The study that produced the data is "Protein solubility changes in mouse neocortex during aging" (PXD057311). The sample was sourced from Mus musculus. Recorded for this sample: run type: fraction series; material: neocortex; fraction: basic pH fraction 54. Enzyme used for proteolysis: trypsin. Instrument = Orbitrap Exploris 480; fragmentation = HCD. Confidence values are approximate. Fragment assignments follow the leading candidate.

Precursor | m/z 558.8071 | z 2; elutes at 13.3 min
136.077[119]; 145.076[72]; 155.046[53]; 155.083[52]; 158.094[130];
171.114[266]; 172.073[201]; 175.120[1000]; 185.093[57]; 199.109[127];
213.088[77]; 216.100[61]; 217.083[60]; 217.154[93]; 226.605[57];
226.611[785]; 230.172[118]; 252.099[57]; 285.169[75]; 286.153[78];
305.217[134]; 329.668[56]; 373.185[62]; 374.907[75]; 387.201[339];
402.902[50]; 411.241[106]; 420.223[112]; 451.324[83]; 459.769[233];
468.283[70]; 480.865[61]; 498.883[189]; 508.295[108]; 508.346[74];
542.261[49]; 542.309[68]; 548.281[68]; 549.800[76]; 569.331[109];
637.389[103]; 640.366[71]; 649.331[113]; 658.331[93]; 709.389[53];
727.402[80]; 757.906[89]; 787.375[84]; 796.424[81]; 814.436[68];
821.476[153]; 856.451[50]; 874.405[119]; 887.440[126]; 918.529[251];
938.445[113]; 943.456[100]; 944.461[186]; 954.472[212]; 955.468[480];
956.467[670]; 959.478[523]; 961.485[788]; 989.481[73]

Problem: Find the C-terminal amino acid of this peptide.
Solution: Arginine (R)

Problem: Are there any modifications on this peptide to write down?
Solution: Yes, the peptide is modified: a TMTpro tag on the N-terminus.

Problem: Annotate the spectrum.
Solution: 136.077 -> immonium Y | 158.094 -> y1-NH3 | 175.120 -> y1 | 285.169 -> y2-H2O | 286.153 -> y2-NH3 | 305.217 -> intact tag | 373.185 -> y3-NH3 | 468.283 -> b1 | 548.281 -> y5 | 549.800 -> precursor-H2O++ | 569.331 -> b2 | 640.366 -> b3 | 649.331 -> y6 | 709.389 -> b4-H2O | 727.402 -> b4 | 796.424 -> b5-H2O | 814.436 -> b5

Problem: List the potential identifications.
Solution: [TMTpro]-YTASSQR
Confidence: 99%

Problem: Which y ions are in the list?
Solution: y1, y5 and y6.

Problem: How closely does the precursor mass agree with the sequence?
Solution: m/z (calc) = 558.8021; error = +9.0 ppm.

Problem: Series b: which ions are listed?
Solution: b1, b2, b3, b4 and b5.